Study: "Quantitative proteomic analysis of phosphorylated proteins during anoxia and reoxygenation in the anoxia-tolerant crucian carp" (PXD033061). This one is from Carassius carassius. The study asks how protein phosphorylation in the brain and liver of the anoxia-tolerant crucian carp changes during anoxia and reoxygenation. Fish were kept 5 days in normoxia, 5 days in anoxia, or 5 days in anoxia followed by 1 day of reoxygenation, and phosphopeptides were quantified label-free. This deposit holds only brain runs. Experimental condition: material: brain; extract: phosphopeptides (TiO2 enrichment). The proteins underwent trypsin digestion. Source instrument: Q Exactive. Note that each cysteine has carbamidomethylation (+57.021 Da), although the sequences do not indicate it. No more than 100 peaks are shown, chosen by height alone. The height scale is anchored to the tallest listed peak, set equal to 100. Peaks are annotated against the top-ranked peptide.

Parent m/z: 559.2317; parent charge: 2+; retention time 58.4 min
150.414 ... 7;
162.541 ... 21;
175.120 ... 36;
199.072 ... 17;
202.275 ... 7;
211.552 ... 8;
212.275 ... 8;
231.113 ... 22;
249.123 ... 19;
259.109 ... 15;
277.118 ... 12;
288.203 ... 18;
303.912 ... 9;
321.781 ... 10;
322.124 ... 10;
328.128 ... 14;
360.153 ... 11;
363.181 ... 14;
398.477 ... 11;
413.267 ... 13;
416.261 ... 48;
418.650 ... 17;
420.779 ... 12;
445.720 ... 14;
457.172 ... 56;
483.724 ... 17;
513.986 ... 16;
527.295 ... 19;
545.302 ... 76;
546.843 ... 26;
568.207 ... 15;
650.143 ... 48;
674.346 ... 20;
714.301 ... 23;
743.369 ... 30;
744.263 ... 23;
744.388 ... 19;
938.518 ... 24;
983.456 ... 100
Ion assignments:
  175.120 y1+ +R
  288.203 y2+ +L
  416.261 y3+ +Q
  545.302 y4+ +E
  674.346 y5+ +E
  277.118 b2+ +EF
  527.295 y4-H2O+
  743.369 y6-H3PO4+
  445.720 y7-H3PO4++
  259.109 b2-H2O+
  249.123 a2+
Possible sequences:
* EFS(ph)EEQLR, probability 99%
PTMs: phosphorylation on S3; Error: -0.0 ppm; Matched intensity: 35%; Cleavages seen: 6 of 7; Measured neutral mass: 1116.449 Da; Residues the ladder does not order: E1-F2